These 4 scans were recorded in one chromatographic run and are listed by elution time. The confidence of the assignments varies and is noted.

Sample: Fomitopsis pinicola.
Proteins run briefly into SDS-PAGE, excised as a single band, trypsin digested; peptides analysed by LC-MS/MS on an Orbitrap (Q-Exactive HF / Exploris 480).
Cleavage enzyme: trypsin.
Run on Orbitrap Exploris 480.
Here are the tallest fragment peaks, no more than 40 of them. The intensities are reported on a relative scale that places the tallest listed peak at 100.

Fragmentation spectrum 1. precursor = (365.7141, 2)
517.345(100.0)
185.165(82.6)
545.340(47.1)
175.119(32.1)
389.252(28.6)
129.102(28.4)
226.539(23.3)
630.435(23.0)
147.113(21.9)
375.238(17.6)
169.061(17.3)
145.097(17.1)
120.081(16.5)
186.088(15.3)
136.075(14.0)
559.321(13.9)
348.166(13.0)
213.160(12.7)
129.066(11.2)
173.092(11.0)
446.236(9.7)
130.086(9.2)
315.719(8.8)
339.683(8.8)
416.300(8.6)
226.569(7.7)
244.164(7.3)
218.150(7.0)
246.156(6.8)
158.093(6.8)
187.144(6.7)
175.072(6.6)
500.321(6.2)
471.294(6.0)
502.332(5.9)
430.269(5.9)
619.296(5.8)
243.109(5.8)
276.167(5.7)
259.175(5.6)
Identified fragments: a2 = 158.093, b2-NH3 = 169.061, y1 = 175.119, b2 = 186.088, b3 = 243.109, y2 = 276.167, y3 = 375.238, y4-NH3 = 471.294, y5 = 545.340
Best hit: GQGIVTR
Match confidence: 0.75

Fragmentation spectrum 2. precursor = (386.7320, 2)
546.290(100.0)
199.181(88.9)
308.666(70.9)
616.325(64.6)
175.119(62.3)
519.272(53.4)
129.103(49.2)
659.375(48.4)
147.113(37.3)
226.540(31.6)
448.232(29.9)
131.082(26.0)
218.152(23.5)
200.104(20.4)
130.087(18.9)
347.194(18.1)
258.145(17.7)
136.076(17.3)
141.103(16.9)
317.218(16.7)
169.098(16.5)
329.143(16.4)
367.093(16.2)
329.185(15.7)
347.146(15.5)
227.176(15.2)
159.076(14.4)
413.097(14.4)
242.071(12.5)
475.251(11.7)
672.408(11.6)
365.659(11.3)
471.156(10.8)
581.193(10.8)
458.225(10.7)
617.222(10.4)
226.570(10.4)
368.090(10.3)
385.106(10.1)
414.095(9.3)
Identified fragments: y1-H2O = 129.103, y1-NH3 = 130.087, y1 = 147.113, a2 = 199.181, y2 = 218.152, b2 = 227.176, y3-H2O = 329.185, y3 = 347.194, y4-NH3 = 458.225, y4 = 475.251, y5 = 546.290, y6 = 659.375
Best hit: LLAQEAK
Match confidence: 0.98
Chemical formula: C34H61N9O11
Monoisotopic mass: 771.4491 Da
Error: +0.5 ppm

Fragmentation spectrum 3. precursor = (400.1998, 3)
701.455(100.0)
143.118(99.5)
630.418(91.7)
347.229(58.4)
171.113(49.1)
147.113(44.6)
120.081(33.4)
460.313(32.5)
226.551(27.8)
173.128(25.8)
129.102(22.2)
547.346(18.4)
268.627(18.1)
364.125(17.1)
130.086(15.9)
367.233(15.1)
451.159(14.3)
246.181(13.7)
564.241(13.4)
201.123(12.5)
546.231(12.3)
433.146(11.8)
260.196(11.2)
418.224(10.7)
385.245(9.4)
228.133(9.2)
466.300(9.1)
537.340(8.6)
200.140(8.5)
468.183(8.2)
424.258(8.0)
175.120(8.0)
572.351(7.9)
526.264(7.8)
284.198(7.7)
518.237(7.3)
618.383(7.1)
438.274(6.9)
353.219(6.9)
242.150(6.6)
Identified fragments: imm F = 120.081, y1 = 175.120, y6++ = 418.224, y8++ = 526.264
Best hit: FTDFDEIRR
Match confidence: 0.55
Also possible: MSNDYQLSIK (0.20)
Another sequence also explains some of the peaks.
Likely co-fragmented peptide: VAGILTVK (2+, m/z 400.77): y1 = 147.113, b2 = 171.113, b3 = 228.133, y2 = 246.181, y3 = 347.229, y4 = 460.313, y6 = 630.418, y7 = 701.455

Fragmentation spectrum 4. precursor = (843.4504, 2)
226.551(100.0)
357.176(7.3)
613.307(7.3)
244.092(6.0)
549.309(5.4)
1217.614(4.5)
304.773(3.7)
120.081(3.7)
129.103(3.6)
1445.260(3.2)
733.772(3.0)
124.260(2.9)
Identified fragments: imm F = 120.081, b3 = 244.092, b4 = 357.176
Best hit: DGALYFIVM[Oxidation]SVLVSR
Match confidence: 0.35